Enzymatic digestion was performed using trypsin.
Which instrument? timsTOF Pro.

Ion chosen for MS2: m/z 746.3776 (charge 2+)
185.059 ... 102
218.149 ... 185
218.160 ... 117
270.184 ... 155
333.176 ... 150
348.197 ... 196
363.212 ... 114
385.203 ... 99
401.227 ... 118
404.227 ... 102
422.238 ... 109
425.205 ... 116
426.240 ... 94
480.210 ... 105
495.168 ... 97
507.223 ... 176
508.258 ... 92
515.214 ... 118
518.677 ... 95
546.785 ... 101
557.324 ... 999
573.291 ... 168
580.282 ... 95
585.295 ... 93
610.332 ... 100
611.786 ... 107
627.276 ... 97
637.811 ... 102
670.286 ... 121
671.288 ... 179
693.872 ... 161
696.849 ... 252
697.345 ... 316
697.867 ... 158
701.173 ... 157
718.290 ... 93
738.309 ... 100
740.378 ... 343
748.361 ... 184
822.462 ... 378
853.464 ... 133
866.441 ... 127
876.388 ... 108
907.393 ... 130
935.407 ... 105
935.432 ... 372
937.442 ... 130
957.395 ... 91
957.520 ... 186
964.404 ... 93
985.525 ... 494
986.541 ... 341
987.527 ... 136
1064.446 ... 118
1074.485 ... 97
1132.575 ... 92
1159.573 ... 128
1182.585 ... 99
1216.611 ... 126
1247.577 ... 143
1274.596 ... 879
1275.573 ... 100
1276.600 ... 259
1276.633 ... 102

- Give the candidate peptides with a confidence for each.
  VGLMRPPAYC(+71.04)DAK
Probability: 0.99

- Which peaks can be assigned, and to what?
  218.149 y2; 270.184 b3; 333.176 y3; 385.203 int. MRP; 401.227 b4; 507.223 y4; 557.324 b5; 580.282 b10++; 611.786 y10++; 637.811 b11++; 670.286 y5; 696.849 y12++; 697.345 y12++ 13C; 718.290 int. PPAYC(+71.04)D; 822.462 b8; 935.432 y8; 985.525 b9; 1074.485 y9-NH3; 1159.573 b10; 1274.596 b11